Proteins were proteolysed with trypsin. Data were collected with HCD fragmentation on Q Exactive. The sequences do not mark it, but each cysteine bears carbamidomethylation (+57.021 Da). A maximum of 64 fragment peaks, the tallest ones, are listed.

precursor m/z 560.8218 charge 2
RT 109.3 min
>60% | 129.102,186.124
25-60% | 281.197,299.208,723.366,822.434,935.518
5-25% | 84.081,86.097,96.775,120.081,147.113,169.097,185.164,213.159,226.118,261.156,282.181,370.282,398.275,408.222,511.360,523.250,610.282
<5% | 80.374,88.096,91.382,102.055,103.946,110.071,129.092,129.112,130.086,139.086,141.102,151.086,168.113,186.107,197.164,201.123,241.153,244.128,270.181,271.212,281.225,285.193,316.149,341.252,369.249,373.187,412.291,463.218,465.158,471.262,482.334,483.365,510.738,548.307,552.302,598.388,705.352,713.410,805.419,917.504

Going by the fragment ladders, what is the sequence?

Precursor m/z 560.8218, charge 2+, neutral mass 1119.629 Da.

y ladder from the C-terminus, baseline water + proton = 19.018:
y1 147.113: +128.095 = K
y2 261.156: +114.043 = N
y3 408.222: +147.066 = F
y4 523.250: +115.028 = D
y5 610.282: +87.032 = S
y6 723.366: +113.084 = L/I
y7 822.434: +99.068 = V
y8 935.518: +113.084 = L/I
What is left from the last y ion to MH+: 185.12 = a gap that fits G + K (order open)

b ladder, starting at 1.007 for a proton, read from the N-terminus:
b2 186.124: +185.117 = a gap that fits G + K (order open)
b3 299.208: +113.084 = L/I
b4 398.275: +99.067 = V
b5 511.360: +113.085 = L/I
b6 598.388: +87.028 = S

Reading, N- to C-terminus: {185.117}LVLSDFNK (unresolved stretches are given as masses). Read L as L or I.

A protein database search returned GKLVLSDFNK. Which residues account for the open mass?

GK accounts for the 185.117 gap (calc. 185.116).
Peptide mass: 1119.629 Da (calculated).

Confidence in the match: high, 99%
Assigned peaks: 147.113 (y1) | 261.156 (y2) | 408.222 (y3) | 523.250 (y4) | 610.282 (y5) | 723.366 (y6) | 822.434 (y7) | 935.518 (y8) | 186.124 (b2) | 299.208 (b3) | 398.275 (b4) | 511.360 (b5) | 598.388 (b6) | 129.102 (y1-H2O) | 130.086 (y1-NH3) | 244.128 (y2-NH3) | 705.352 (y6-H2O) | 917.504 (y8-H2O) | 168.113 (b2-H2O) | 169.097 (b2-NH3) | 281.197 (b3-H2O) | 282.181 (b3-NH3) | 271.212 (a3) | 370.282 (a4) | 483.365 (a5) | 552.302 (precursor-NH3^2) | 185.164 (internal-LV-CO) | 201.123 (internal-LS) | 213.159 (internal-LV) | 316.149 (internal-LSD) | 341.252 (internal-KLV) | 463.218 (internal-LSDF) | 84.081 (imm(K-NH3)) | 86.097 (imm(L/I)) | 120.081 (imm(F))